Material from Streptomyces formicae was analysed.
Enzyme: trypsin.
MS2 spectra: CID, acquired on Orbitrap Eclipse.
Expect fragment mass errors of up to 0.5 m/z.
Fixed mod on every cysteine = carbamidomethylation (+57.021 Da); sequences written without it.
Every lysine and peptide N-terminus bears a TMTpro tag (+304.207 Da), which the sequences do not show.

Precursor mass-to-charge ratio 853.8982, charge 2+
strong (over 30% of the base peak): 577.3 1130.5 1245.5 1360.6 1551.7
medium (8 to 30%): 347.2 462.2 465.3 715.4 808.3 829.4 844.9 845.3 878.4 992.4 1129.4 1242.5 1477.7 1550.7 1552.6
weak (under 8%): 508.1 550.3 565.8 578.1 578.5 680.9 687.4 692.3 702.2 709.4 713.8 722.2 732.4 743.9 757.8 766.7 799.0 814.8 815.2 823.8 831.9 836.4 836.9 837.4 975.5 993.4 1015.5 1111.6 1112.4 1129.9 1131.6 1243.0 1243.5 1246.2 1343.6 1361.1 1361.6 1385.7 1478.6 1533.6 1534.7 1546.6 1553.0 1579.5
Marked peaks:
347.2,y3
462.2,y4
465.3,b1
550.3,a2
577.3,y5
578.1,y5 isotope
687.4,a3
692.3,y6
715.4,b3
829.4,b4
844.9,precursor-H2O 2+
878.4,y7
992.4,y8
993.4,y8 isotope
1015.5,b5
1111.6,y9-H2O
1129.4,y9
1130.5,b6
1131.6,b6 isotope
1242.5,y10
1245.5,b7
1343.6,b8-NH3
1360.6,b8
Rank 1: CLHNWDDDTAR [99%]
PTMs: only the fixed ones
Elemental formula: C65[13C]7H108N20[15N]2O24S
Monoisotopic mass: 1705.7803 Da
Explained intensity: 56%
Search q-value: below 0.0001
Taxon: Streptomyces formicae
Order not fixed by the main ion series: T9-R11